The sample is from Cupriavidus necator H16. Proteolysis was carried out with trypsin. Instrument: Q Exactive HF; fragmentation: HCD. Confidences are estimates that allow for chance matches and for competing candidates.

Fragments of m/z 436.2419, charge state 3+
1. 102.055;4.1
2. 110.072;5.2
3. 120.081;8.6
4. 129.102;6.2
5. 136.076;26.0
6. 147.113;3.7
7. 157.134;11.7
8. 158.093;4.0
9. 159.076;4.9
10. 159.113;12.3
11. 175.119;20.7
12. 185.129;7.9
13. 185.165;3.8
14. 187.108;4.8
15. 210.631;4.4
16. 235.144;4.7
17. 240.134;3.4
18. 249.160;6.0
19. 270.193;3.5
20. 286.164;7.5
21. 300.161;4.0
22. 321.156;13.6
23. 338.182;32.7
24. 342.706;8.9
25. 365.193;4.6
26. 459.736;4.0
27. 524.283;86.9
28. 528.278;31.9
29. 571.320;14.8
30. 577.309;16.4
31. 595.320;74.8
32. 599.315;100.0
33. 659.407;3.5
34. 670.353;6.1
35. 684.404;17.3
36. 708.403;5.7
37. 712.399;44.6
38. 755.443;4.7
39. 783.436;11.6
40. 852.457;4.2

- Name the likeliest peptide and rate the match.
  LREEALASVYR - 99%

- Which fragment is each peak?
    175.119 y1 +R
  338.182 y2 +Y
  524.283 y4 +SV
  595.320 y5 +A
  708.403 y6 +L
  270.193 b2 +LR
  528.278 b4 +EE
  599.315 b5 +A
  300.161 b5^2
  712.399 b6 +L
  783.436 b7 +A
  158.093 y1-17
  321.156 y2-17
  577.309 y5-18
  852.457 b8-18
  571.320 a5
  684.404 a6
  755.443 a7
  157.134 int. AL-28
  159.076 int. AS
  159.113 int. SV-28
  185.129 int. AL
  187.108 int. SV
  102.055 Imm-E
  136.076 Imm-Y

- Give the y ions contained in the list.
  y1, y2, y4, y5 and y6.

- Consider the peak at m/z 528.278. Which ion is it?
  The m/z 528.278 peak is b4, meaning the first 4 residues (LREE), charge 1+.